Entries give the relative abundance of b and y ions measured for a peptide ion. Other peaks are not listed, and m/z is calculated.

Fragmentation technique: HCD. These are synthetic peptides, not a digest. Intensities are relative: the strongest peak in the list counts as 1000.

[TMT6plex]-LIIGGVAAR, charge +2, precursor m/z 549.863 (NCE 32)
175.119|640 [y1] 246.156|30 [y2] 317.193|20 [y3] 343.254|590 [b1] 456.338|510 [b2] 473.283|60 [y5] 530.305|410 [y6] 569.422|300 [b3]
626.444|80 [b4] 643.389|640 [y7] 683.465|570 [b5] 756.473|1000 [y8] 782.534|600 [b6] 853.571|650 [b7] 924.608|410 [b8]

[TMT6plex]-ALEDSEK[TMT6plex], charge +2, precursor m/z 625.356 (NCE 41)
301.207|710 [b1] 376.276|750 [y1] 414.291|420 [b2] 543.334|430 [b3] 592.350|890 [y3] 658.361|1000 [b4] 707.377|330 [y4] 745.393|140 [b5]
836.420|350 [y5] 874.436|140 [b6] 949.504|220 [y6]

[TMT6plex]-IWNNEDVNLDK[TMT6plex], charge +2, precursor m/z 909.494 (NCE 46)
343.254|1000 [b1] 376.276|750 [y1] 491.303|160 [y2] 529.334|230 [b2] 604.387|90 [y3] 643.377|170 [b3] 718.430|70 [y4] 757.419|80 [b4]
817.498|30 [y5] 886.462|50 [b5] 932.525|10 [y6] 1001.489|170 [b6] 1100.557|10 [b7]

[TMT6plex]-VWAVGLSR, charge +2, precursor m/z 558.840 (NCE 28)
175.119|480 [y1] 262.151|40 [y2] 329.239|810 [b1] 432.257|70 [y4] 515.318|210 [b2] 531.325|120 [y5] 586.355|250 [b3] 602.362|210 [y6]
685.423|280 [b4] 742.445|430 [b5] 788.441|1000 [y7] 855.529|300 [b6] 942.561|200 [b7]

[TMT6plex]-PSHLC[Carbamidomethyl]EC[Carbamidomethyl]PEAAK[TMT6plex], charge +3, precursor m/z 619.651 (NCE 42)
276.161|350 [b3^2+] 332.703|210 [b4^2+] 372.726|50 [y5^2+] 376.276|520 [y1] 412.718|320 [b5^2+] 414.255|300 [b2] 447.313|460 [y2] 477.239|190 [b6^2+]
518.350|650 [y3] 551.314|1000 [b3] 557.255|80 [b7^2+] 647.393|290 [y4] 664.398|370 [b4] 744.445|530 [y5] 824.429|70 [b5] 904.476|50 [y6]
953.471|110 [b6] 1113.502|40 [b7]

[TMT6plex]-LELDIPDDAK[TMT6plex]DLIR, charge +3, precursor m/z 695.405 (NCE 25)
175.119|130 [y1] 343.254|60 [b1] 401.287|260 [y3] 472.297|80 [b2] 472.808|530 [y6^2+] 530.322|500 [y7^2+] 585.381|30 [b3] 636.361|120 [y9^2+]
692.904|1000 [y10^2+] 700.408|610 [b4] 750.417|40 [y11^2+] 806.959|50 [y12^2+] 813.492|130 [b5] 842.464|370 [b11^2+] 871.480|110 [y13^2+] 899.006|70 [b12^2+]
955.548|160 [b13^2+] 1025.572|180 [b7] 1140.599|150 [b8]